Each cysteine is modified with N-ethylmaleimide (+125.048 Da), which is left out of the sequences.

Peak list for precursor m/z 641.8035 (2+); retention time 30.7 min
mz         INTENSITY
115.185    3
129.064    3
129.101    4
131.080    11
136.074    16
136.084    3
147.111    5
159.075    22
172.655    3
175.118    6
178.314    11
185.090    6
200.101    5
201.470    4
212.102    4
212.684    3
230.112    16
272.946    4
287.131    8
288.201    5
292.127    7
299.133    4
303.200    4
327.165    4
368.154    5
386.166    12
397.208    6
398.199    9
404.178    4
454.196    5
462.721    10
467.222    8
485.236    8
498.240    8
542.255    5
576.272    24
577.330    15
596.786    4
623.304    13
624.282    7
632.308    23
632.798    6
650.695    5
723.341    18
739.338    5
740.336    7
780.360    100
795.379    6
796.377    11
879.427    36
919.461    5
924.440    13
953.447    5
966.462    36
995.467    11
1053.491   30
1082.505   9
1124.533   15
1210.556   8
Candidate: SAASSVGFSQADR
P(correct): 99%
Competing matches: none in contention
Modified residues: none | Calculated monoisotopic mass: 1281.5949 Da | Share of listed intensity explained: 56% | Specificity: one end was not made by the enzyme | Stretches of unproven order: S1-A2, S9-D12
Annotated peaks:
- 780.360: y7
- 966.462: y9
- 879.427: y8
- 1053.491: y10
- 576.272: y5
- 159.075: b2
- 723.341: y6
- 230.112: b3
- 1124.533: y11
- 386.166: b5-H2O
- 131.080: a2
- 485.236: b6-H2O
- 292.127: int(GFS)
- 175.118: y1
- 632.798: prec-H2O 2+
- 542.255: b7-H2O
- 200.101: int(QA)
- 212.102: b3-H2O
- 404.178: b5
- 299.133: b4-H2O

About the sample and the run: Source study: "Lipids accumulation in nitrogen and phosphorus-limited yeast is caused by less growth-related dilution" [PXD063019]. The study covers Yarrowia lipolytica and Rhodotorula toruloides. Sample conditions: strain: IFO0880; material: cells; method: label-free data-dependent acquisition, Orbitrap Fusion Lumos. Digest: trypsin. Tandem mass spectra were obtained by HCD.